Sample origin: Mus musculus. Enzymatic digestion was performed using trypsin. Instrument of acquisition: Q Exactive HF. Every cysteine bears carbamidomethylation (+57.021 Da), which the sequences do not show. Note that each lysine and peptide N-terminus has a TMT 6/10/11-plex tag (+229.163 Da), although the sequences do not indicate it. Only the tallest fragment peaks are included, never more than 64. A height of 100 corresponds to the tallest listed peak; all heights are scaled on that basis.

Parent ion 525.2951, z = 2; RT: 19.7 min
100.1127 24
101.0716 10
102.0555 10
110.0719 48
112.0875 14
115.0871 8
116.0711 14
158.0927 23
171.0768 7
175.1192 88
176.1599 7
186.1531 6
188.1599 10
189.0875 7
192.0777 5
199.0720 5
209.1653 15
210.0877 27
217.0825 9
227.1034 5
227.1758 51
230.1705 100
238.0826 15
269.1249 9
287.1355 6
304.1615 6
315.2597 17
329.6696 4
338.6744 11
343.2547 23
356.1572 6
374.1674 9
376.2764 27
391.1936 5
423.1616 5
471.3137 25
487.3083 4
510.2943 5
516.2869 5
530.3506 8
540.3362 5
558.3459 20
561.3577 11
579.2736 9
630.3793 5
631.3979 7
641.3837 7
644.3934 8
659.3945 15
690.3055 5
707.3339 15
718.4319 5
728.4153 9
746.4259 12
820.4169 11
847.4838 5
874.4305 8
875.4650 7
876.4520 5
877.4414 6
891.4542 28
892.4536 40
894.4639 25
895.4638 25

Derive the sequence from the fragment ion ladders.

With m/z 525.2951 and charge 2+, the precursor has a neutral mass of 1048.576 Da.

y series, C-terminal end first, starting from the mass of water plus a proton (19.018):
y1 175.1192: +156.1014 = R
y2 304.1615: +129.0423 = E
y3 391.1936: +87.0321 = S
y5 579.2736: +188.0800 = a gap that fits G + M, or S + T (order open)
y6 707.3339: +128.0603 = Q
Taking the last y ion from MH+ leaves 342.25 = L/I with the terminal +229.16

Reading from the N-terminal end, the b series starts at a proton (1.007):
b1 343.2547: +342.2474 = L/I with the terminal +229.16
b2 471.3137: +128.0590 = Q
b3 558.3459: +87.0322 = S
b4 659.3945: +101.0486 = T
b5 746.4259: +87.0314 = S
b6 875.4650: +129.0391 = E
Step from the last b ion to MH+ less water: 156.11 = R

The spectrum matches LQSTSER, whose calculated mass is 1048.572 Da. The steps do not tell L from I, so the letters chosen there are not shown by the ladders.

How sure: 99%
Fragment assignments:
175.1192 y1
304.1615 y2
391.1936 y3
579.2736 y5
707.3339 y6
343.2547 b1
471.3137 b2
558.3459 b3
659.3945 b4
746.4259 b5
875.4650 b6
158.0927 y1-NH3
287.1355 y2-NH3
374.1674 y3-NH3
690.3055 y6-NH3
540.3362 b3-H2O
641.3837 b4-H2O
728.4153 b5-H2O
315.2597 a1
530.3506 a3
631.3979 a4
718.4319 a5
516.2869 precursor-H2O^2+
101.0716 imm Q
102.0555 imm E
112.0875 imm R-NH3
230.1705 intact tag